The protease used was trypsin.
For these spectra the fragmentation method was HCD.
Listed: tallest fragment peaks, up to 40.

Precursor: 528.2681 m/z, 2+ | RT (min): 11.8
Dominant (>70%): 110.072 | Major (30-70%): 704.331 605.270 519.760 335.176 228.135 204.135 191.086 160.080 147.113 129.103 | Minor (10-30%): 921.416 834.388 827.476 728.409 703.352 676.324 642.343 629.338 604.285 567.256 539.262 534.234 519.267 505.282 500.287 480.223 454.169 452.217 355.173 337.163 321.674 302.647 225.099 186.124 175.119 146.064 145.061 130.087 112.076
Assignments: 147.113 = y1 +K | 204.135 = y2 +G | 335.176 = y3 +M | 505.282 = y5 +AV | 642.343 = y6 +H | 321.674 = y6(2+) | 129.103 = y1-H2O | 130.087 = y1-NH3 | 186.124 = y2-H2O | 534.234 = b5-NH3 | 604.285 = b6-H2O | 605.270 = b6-NH3 | 302.647 = b6-H2O(2+) | 703.352 = b7-H2O | 834.388 = b8-H2O | 519.267 = parent-H2O(2+) | 519.760 = parent-NH3(2+) | 110.072 = imm(H)
Potential peptides:
- QGEVHAVMGK - 0.99
Modifications: none
Elemental formula: C44H74N14O14S
Monoisotopic mass: 1054.5230 Da
Bonds covered: 5 of 9
Observed mass: 1054.522 Da